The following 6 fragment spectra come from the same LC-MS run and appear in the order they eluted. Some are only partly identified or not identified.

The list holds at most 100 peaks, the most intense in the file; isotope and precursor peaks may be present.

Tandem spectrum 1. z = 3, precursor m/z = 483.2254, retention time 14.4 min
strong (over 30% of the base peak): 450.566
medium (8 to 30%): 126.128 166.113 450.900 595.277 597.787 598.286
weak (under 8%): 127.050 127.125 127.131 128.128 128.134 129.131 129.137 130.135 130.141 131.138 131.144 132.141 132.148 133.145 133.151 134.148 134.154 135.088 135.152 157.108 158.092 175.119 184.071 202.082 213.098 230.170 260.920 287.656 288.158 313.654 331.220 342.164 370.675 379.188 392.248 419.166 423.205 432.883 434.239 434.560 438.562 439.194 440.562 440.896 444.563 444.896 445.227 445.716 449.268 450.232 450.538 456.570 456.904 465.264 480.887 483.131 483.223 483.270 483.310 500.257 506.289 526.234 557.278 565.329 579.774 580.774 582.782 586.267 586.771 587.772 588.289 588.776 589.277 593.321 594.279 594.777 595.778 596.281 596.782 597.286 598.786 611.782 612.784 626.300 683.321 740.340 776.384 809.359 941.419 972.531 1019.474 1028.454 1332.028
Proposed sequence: [TMTpro]-SGGSGGS[Phospho]GGERR (almost certain)
Monoisotopic mass: 1446.6537 Da; Source protein: U4/U6.U5 tri-snRNP-associated protein 1 (SART1, O43290); Order not fixed by the main ion series: G5-S7, G8-E10
What each peak is:
ion	m/z
y(1)	175.119
y(2)	331.220
y(2)^2	166.113
y(5)^2	287.656
b(1)	392.248
b(2)	449.268
b(3)	506.289
b(4)	593.321
y(1)-18	157.108
y(1)-17	158.092
y(4)-17	500.257
y(5)-17	557.278
y(8)-98^2	379.188
b(7)-98	776.384
b(10)-98	1019.474
b(11)-98^2	588.289
a(4)	565.329
precursor-98^3	450.566
precursor^3	483.223
internal-GGS-18	184.071
internal-GGS	202.082
reporter ion	126.128
reporter ion	127.125
reporter ion	127.131
reporter ion	128.128
reporter ion	128.134
reporter ion	129.131
reporter ion	129.137
reporter ion	130.135
reporter ion	130.141
reporter ion	131.138
reporter ion	131.144
reporter ion	132.141
reporter ion	132.148
reporter ion	133.145
reporter ion	133.151
reporter ion	134.148
reporter ion	134.154
reporter ion	135.152
y(5)^2 M+1	288.158
precursor-98^3 M+1	450.900

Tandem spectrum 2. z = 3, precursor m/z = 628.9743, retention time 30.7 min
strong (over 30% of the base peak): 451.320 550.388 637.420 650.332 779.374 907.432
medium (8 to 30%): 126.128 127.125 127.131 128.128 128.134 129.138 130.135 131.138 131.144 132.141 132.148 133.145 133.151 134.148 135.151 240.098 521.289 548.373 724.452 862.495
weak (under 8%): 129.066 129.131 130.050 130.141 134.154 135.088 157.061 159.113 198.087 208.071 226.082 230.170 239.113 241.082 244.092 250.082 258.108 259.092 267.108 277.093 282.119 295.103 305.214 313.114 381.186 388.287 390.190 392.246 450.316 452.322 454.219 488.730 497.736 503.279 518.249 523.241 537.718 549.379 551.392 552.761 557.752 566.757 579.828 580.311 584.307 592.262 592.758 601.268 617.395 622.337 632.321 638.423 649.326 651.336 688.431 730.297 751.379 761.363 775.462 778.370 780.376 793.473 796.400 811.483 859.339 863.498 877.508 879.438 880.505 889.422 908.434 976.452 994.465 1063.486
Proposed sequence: [TMTpro]-SEEEQS[Phospho]SSSVK[TMTpro] (more likely than not) or [TMTpro]-SEEEQSS[Phospho]SSVK[TMTpro] (less likely)
Source protein: Heterogeneous nuclear ribonucleoproteins C1/C2 (HNRNPC, P07910)
What each peak is, assuming the first:
ion	m/z
y(1)	451.320
y(2)	550.388
y(3)	637.420
y(4)	724.452
y(5)	811.483
b(1)	392.246
b(2)	521.289
b(3)	650.332
b(4)	779.374
b(5)	907.432
y(5)-18	793.473
y(6)-98	880.505
b(2)-18	503.279
b(3)-18	632.321
b(4)-18	761.363
b(5)-18	889.422
b(6)-98	976.452
b(7)-98	1063.486
a(3)	622.337
a(4)	751.379
a(5)	879.438
internal-EQ-18	240.098
internal-EE-18	241.082
internal-EQ	258.108
internal-EE	259.092
cleaved tag	305.214
reporter ion	126.128
reporter ion	127.125
reporter ion	127.131
reporter ion	128.128
reporter ion	128.134
reporter ion	129.131
reporter ion	129.138
reporter ion	130.135
reporter ion	130.141
reporter ion	131.138
reporter ion	131.144
reporter ion	132.141
reporter ion	132.148
reporter ion	133.145
reporter ion	133.151
reporter ion	134.148
reporter ion	134.154
reporter ion	135.151
y(1) M+1	452.322
y(2) M+1	551.392
y(3) M+1	638.423
b(3) M+1	651.336
b(4) M+1	780.376
b(5) M+1	908.434

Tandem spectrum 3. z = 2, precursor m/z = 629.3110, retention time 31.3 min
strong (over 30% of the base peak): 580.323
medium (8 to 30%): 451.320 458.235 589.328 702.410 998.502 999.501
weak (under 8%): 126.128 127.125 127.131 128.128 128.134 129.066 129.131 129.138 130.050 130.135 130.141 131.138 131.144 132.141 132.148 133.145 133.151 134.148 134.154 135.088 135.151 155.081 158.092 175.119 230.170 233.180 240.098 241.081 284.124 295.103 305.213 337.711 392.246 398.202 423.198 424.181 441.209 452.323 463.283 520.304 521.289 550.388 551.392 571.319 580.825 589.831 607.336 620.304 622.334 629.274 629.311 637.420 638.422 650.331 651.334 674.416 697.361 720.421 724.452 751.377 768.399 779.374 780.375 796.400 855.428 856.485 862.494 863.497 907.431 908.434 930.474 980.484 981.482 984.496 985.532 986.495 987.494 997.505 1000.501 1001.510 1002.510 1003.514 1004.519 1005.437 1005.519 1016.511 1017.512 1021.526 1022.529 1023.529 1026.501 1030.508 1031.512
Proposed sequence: [TMTpro]-SAGS[Phospho]IPGER (almost certain)
Monoisotopic mass: 1256.6087 Da; Source protein: Transcription factor p65 (RELA, Q04206); Order not fixed by the main ion series: P6-E8
What each peak is:
ion	m/z
y(1)	175.119
y(4)	458.235
y(5)	571.319
b(1)	392.246
b(2)	463.283
b(3)	520.304
y(1)-17	158.092
y(4)-17	441.209
y(7)-98	697.361
y(8)-98	768.399
b(4)-98	589.328
b(5)-98	702.410
b(7)-98	856.485
b(8)-98	985.532
precursor-98^2	580.323
precursor-18^2	620.304
precursor^2	629.311
internal-AG	129.066
internal-PG	155.081
internal-PGE	284.124
cleaved tag	305.213
reporter ion	126.128
reporter ion	127.125
reporter ion	127.131
reporter ion	128.128
reporter ion	128.134
reporter ion	129.131
reporter ion	129.138
reporter ion	130.135
reporter ion	130.141
reporter ion	131.138
reporter ion	131.144
reporter ion	132.141
reporter ion	132.148
reporter ion	133.145
reporter ion	133.151
reporter ion	134.148
reporter ion	134.154
reporter ion	135.151
precursor-98^2 M+1	580.825

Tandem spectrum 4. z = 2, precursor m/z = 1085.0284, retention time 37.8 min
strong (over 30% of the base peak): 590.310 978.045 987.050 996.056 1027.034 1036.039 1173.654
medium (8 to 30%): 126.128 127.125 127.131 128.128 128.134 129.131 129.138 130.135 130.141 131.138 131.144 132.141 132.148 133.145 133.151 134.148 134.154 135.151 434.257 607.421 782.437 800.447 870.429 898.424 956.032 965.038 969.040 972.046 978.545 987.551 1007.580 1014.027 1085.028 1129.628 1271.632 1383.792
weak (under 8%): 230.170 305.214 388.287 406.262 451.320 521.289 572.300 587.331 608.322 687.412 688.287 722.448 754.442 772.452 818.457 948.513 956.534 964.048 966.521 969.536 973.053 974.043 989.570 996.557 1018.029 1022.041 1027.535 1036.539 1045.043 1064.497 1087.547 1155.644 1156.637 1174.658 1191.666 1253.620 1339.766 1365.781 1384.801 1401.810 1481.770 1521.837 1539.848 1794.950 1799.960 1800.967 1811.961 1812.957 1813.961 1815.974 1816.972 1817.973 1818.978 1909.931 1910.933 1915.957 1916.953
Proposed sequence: [TMTpro]-ESS[Phospho]PIPS[Phospho]PTSDRK[TMTpro] (about even) or [TMTpro]-ESS[Phospho]PIPSPT[Phospho]SDRK[TMTpro] (less likely) or [TMTpro]-ESS[Phospho]PIPSPTS[Phospho]DRK[TMTpro] (less likely)
Source protein: Spectrin beta chain, non-erythrocytic 1 (SPTBN1, Q01082)
What each peak is, assuming the first:
ion	m/z
y(1)	451.320
y(2)	607.421
y(3)	722.448
y(6)	1007.580
y(8)	1271.632
y(10)	1481.770
b(1)	434.257
b(2)	521.289
b(3)	688.287
b(5)	898.424
y(6)-18	989.570
y(8)-98	1173.654
y(8)-18	1253.620
y(8)-98^2	587.331
y(10)-98	1383.792
b(3)-98	590.310
b(5)-98	800.447
b(7)-98	1064.497
a(1)	406.262
a(5)	870.429
precursor-98^2	1036.039
precursor^2	1085.028
cleaved tag	305.214
reporter ion	126.128
reporter ion	127.125
reporter ion	127.131
reporter ion	128.128
reporter ion	128.134
reporter ion	129.131
reporter ion	129.138
reporter ion	130.135
reporter ion	130.141
reporter ion	131.138
reporter ion	131.144
reporter ion	132.141
reporter ion	132.148
reporter ion	133.145
reporter ion	133.151
reporter ion	134.148
reporter ion	134.154
reporter ion	135.151
precursor-98^2 M+1	1036.539
y(8)-98 M+1	1174.658
y(10)-98 M+1	1384.801

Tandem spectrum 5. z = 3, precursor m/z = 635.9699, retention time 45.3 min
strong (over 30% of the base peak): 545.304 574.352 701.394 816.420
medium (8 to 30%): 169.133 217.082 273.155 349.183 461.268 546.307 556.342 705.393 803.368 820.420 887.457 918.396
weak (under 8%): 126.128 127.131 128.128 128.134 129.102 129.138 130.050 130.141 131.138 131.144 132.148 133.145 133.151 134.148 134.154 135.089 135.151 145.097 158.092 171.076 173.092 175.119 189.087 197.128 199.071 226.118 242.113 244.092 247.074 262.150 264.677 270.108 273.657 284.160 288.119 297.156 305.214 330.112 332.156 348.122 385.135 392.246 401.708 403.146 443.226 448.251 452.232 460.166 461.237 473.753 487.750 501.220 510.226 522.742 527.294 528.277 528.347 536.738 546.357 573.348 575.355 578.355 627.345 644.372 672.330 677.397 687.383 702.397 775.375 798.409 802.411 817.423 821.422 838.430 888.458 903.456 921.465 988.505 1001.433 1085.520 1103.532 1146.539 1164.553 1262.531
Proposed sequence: [TMTpro]-SS[Phospho]LMDTADGVPVSSR (highly likely)
Monoisotopic mass: 1904.8875 Da; Source protein: Disco-interacting protein 2 homolog B (DIP2B, Q9P265); Order not fixed by the main ion series: S2-L3
What each peak is:
ion	m/z
y(1)	175.119
y(2)	262.150
y(3)	349.183
y(4)	448.251
y(5)	545.304
y(5)^2	273.155
y(6)	644.372
y(7)	701.394
y(8)	816.420
y(9)	887.457
y(10)	988.505
y(11)	1103.532
b(1)	392.246
b(3)	672.330
b(4)	803.368
b(5)	918.396
b(9)	1262.531
y(1)-17	158.092
y(3)-17	332.156
y(5)-18	527.294
y(5)-17	528.277
y(6)-17	627.345
y(8)-18	798.409
y(11)-18	1085.520
b(2)-98	461.268
b(3)-98	574.352
b(4)-98	705.393
b(5)-98	820.420
b(6)-98	921.465
b(6)-18	1001.433
b(9)-98	1164.553
a(4)	775.375
internal-TA-28	145.097
internal-VP-28	169.133
internal-TA	173.092
internal-DT-28	189.087
internal-VP	197.128
internal-DT-18	199.071
internal-DT	217.082
internal-ADG	244.092
internal-MD	247.074
internal-DTA-18	270.108
internal-PVS	284.160
internal-DTA	288.119
internal-MDT-18	330.112
internal-MDT	348.122
internal-DTAD	403.146
cleaved tag	305.214
reporter ion	126.128
reporter ion	127.131
reporter ion	128.128
reporter ion	128.134
reporter ion	129.138
reporter ion	130.141
reporter ion	131.138
reporter ion	131.144
reporter ion	132.148
reporter ion	133.145
reporter ion	133.151
reporter ion	134.148
reporter ion	134.154
reporter ion	135.151
y(5)^2 M+1	273.657
y(5) M+1	546.307
b(3)-98 M+1	575.355
y(7) M+1	702.397
y(8) M+1	817.423
b(5)-98 M+1	821.422
y(9) M+1	888.458

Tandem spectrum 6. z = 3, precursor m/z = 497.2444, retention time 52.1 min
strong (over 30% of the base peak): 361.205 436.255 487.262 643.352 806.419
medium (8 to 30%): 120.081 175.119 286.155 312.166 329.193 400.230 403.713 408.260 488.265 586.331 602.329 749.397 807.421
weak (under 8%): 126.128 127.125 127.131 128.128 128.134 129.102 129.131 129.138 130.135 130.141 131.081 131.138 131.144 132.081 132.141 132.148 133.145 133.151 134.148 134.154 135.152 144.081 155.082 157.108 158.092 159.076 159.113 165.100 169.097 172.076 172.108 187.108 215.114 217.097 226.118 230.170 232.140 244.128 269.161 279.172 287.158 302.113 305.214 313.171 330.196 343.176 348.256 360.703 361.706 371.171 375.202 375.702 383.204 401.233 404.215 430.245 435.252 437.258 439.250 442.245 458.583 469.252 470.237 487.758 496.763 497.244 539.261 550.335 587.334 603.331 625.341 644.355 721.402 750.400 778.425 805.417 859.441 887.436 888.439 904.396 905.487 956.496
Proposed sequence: [TMTpro]-MPS[Phospho]FGVSAPGR (almost certain)
Monoisotopic mass: 1488.7121 Da; Source protein: Protein AHNAK2 (AHNAK2, Q8IVF2); Order not fixed by the main ion series: P2-F4
What each peak is:
ion	m/z
y(1)	175.119
y(2)	232.140
y(3)	329.193
y(3)^2	165.100
y(4)	400.230
y(5)	487.262
y(6)	586.331
y(7)	643.352
b(1)	436.255
b(5)	904.396
y(1)-18	157.108
y(1)-17	158.092
y(2)-17	215.114
y(3)-17	312.166
y(4)-17	383.204
y(5)-18	469.252
y(5)-17	470.237
y(7)-18	625.341
y(9)-98	859.441
y(10)-98	956.496
b(3)-98	602.329
b(4)-98	749.397
b(5)-98	806.419
b(6)-98	905.487
a(1)	408.260
precursor^3	497.244
internal-SA-28	131.081
internal-PG	155.082
internal-SA	159.076
internal-VS-28	159.113
internal-AP	169.097
internal-VS	187.108
internal-APG	226.118
internal-GVS	244.128
immonium F	120.081
cleaved tag	305.214
reporter ion	126.128
reporter ion	127.125
reporter ion	127.131
reporter ion	128.128
reporter ion	128.134
reporter ion	129.131
reporter ion	129.138
reporter ion	130.135
reporter ion	130.141
reporter ion	131.138
reporter ion	131.144
reporter ion	132.141
reporter ion	132.148
reporter ion	133.145
reporter ion	133.151
reporter ion	134.148
reporter ion	134.154
reporter ion	135.152
y(3)-17 M+1	313.171
y(3) M+1	330.196
y(4) M+1	401.233
b(1) M+1	437.258
y(5) M+1	488.265
y(6) M+1	587.334
b(3)-98 M+1	603.331
y(7) M+1	644.355
b(4)-98 M+1	750.400
b(5)-98 M+1	807.421

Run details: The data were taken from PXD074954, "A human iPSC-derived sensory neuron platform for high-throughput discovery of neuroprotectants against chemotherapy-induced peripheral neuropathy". The biological source of the sample is Homo sapiens. The sample: run type: fraction series; extract: Fe-NTA phosphopeptide enrichment; fraction: 19. Peptides were produced with trypsin as the protease. Recorded with HCD fragmentation (instrument: Orbitrap Ascend).